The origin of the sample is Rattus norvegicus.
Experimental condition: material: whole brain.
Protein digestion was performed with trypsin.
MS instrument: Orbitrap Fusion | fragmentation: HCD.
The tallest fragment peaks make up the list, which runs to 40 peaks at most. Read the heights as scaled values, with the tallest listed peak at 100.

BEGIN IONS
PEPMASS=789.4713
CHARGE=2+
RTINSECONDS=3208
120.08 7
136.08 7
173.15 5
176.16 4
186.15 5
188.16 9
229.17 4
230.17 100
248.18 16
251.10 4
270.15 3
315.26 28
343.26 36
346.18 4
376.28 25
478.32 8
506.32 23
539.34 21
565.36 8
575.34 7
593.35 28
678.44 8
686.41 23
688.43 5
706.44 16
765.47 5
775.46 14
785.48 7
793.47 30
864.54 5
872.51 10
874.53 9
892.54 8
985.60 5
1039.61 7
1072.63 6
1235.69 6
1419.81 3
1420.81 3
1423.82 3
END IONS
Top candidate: (+229.16)-LYSLSVFYK(+229.16)
Reliability: 99%
Mods: a TMT 6/10/11-plex tag on the N-terminus and a TMT 6/10/11-plex tag on K9
Formula: C72[13C]8H122N12[15N]2O18
Explained intensity: 89%
Bonds covered: 8 of 8
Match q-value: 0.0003
Protein: Synaptobrevin homolog YKT6 (Ykt6, Q5EGY4)
Location: 3-11
Organism: Rattus norvegicus
Neutral mass: 1576.928 Da
Order taken from the database: none
Fragment ions: 120.08 [imm F] | 136.08 [imm Y] | 230.17 [cleaved tag] | 251.10 [internal-YS] | 315.26 [a1] | 343.26 [b1] | 376.28 [y1] | 478.32 [a2] | 506.32 [b2] | 539.34 [y2] | 565.36 [a3] | 575.34 [b3-H2O] | 593.35 [b3] | 678.44 [a4] | 686.41 [y3] | 688.43 [b4-H2O] | 706.44 [b4] | 765.47 [a5] | 775.46 [b5-H2O] | 785.48 [y4] | 793.47 [b5] | 864.54 [a6] | 872.51 [y5] | 874.53 [b6-H2O] | 892.54 [b6] | 985.60 [y6] | 1039.61 [b7] | 1072.63 [y7] | 1235.69 [y8]